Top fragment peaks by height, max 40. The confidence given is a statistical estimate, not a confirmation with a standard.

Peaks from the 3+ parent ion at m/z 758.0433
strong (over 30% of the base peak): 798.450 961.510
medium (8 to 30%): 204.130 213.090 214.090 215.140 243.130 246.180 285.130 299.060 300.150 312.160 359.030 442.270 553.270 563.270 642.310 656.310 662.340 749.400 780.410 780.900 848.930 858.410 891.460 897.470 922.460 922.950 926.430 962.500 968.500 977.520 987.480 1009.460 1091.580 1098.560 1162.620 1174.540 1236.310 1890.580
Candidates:
* GEIEFHNVTFHYPSRPDVK [near certain, 99%]
Chemical formula: C104H150N28O30
Calculated monoisotopic mass: 2271.1073 Da
Matched intensity: 47%
Bond coverage: 9 of 18
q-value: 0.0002
Neutral mass: 2271.108 Da
Marked peaks: 246.180 y2+, 300.150 b3+, 553.270 PSRPD internal, 656.310 b11++, 780.410 y13++, 798.450 y7+, 848.930 y14++, 922.460 y15++, 926.430 b8+, 961.510 y8+, 1009.460 b9-H2O+, 1098.560 y9+, 1174.540 b10+

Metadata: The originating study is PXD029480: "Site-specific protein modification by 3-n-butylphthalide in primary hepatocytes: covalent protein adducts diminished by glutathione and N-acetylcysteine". Sample: Rattus norvegicus. The sample was digested using trypsin. Measured on Q Exactive HF-X.